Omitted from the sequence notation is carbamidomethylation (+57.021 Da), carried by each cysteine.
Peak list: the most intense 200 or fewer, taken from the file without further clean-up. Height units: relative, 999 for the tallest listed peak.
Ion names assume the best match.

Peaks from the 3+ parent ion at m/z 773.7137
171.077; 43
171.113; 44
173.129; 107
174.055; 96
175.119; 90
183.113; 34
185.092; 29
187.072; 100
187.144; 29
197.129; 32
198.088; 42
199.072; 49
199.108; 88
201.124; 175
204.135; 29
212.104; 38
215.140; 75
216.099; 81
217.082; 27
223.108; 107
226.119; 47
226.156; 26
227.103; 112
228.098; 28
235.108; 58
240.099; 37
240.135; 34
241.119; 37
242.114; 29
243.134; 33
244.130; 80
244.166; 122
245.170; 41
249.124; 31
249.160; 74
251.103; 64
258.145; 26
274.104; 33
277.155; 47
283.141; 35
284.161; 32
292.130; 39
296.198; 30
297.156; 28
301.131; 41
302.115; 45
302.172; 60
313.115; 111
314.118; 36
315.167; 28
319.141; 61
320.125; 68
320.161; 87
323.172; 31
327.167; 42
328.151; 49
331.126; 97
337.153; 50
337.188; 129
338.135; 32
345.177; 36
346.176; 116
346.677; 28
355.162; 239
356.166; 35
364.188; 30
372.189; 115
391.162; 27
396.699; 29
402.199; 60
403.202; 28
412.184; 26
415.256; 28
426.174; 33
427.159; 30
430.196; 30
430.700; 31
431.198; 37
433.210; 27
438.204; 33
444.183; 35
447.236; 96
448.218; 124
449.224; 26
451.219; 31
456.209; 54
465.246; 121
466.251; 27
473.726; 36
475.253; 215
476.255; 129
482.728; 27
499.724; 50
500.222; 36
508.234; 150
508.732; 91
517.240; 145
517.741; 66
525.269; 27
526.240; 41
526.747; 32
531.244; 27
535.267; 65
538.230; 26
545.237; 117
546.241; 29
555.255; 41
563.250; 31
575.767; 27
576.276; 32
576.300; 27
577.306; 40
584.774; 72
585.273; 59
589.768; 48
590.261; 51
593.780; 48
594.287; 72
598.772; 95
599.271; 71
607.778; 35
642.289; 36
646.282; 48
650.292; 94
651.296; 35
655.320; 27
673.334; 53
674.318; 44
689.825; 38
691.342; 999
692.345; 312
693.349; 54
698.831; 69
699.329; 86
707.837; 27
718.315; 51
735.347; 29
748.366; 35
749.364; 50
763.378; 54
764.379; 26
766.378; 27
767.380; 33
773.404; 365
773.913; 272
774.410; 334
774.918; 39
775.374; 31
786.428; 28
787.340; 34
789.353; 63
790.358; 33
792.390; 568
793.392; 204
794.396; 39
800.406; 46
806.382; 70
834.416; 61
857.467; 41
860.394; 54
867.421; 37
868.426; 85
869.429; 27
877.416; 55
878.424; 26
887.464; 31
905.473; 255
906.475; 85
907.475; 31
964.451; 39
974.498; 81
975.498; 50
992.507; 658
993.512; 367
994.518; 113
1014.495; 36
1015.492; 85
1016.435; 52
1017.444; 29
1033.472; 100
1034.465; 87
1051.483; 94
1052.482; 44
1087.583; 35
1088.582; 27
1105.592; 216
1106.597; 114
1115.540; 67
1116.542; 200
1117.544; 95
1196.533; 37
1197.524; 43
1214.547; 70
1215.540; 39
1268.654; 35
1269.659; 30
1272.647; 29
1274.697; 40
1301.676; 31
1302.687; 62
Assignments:
ion	m/z
y(2) +W(kyn)K	337.188
y(3) +Q	465.246
y(4) +E	594.287
y(5) +P	691.342
y(5)²⁺	346.176
y(6) +T	792.390
y(6)²⁺	396.699
y(7) +L	905.473
y(8) +S	992.507
y(9) +L	1105.592
y(10) +Y	1268.654
b(2) +QS	216.099
b(4) +NN	444.183
b(6) +KY	735.347
b(7) +A	806.382
b(8) +A	877.416
b(9) +S	964.451
b(9)²⁺	482.728
b(10) +S	1051.483
b(10)²⁺	526.240
b(11) +Y	1214.547
b(11)²⁺	607.778
b(13)²⁺ +LS	707.837
y(2)-NH3	320.161
y(3)-H2O	447.236
y(3)-NH3	448.218
y(4)-H2O	576.276
y(5)-H2O	673.334
y(5)-NH3	674.318
y(7)-H2O	887.464
y(8)-H2O	974.498
y(9)-H2O	1087.583
b(2)-H2O	198.088
b(2)-NH3	199.072
b(3)-NH3	313.115
b(4)-H2O	426.174
b(4)-NH3	427.159
b(5)-NH3	555.255
b(6)-NH3	718.315
b(7)-NH3	789.353
b(8)-NH3	860.394
b(8)-NH3²⁺	430.700
b(9)-H2O²⁺	473.726
b(10)-H2O	1033.472
b(10)-H2O²⁺	517.240
b(11)-H2O	1196.533
b(11)-NH3	1197.524
b(11)-H2O²⁺	598.772
b(13)-H2O²⁺	698.831
internal TP-CO	171.113
internal LS-CO	173.129
internal LS-H2O	183.113
internal LT-CO	187.144
internal LT-H2O	197.129
internal TP	199.108
internal LS	201.124
internal LT	215.140
internal SY-CO	223.108
internal PE	227.103
internal YA	235.108
internal YL-CO	249.160
internal SY	251.103
internal YL	277.155
internal SLT-H2O	284.161
internal SLT	302.172
internal QW(kyn)	319.141
internal SSY-H2O	320.125
internal TPE	328.151
internal PEQ-H2O	337.153
internal SSY	338.135
internal PEQ	355.162
internal SYL	364.188
internal LSLT	415.256
internal SSYL	451.219
internal TPEQ	456.209
internal PEQW(kyn)	545.237
b(3)-NH3 13C	314.118
y(5)²⁺ 13C	346.677
internal PEQ 13C	356.166
y(3)-NH3 13C	449.224
y(3) 13C	466.251
b(10)-H2O²⁺ 13C	517.741
b(10)²⁺ 13C	526.747
internal PEQW(kyn) 13C	546.241
b(11)-H2O²⁺ 13C	599.271
y(5) 13C	692.345
y(5) 13C2	693.349
b(13)-H2O²⁺ 13C	699.329
b(7)-NH3 13C	790.358
y(6) 13C	793.392
y(6) 13C2	794.396
b(8) 13C	878.424
y(7) 13C	906.475
y(7) 13C2	907.475
y(8)-H2O 13C	975.498
y(8) 13C	993.512
y(8) 13C2	994.518
b(10) 13C	1052.482
y(9)-H2O 13C	1088.582
y(9) 13C	1106.597
b(11) 13C	1215.540
y(10) 13C	1269.659
Match: QSNNKYAASSYLSLTPEQW(kyn)K, 90%
PTMs: oxidation to kynurenine on W19
Molecular formula: C102H155N27O35
Error: +0.6 ppm
Explained intensity: 62%
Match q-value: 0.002
Measured neutral mass: 2318.119 Da

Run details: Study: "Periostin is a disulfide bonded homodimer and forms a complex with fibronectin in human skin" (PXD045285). The sample analysed here came from Homo sapiens. Recorded for this sample: material: skin; fraction: lower gel band. The sample was digested using trypsin. The peptide ions were fragmented by HCD; the mass spectrometer was Orbitrap Eclipse.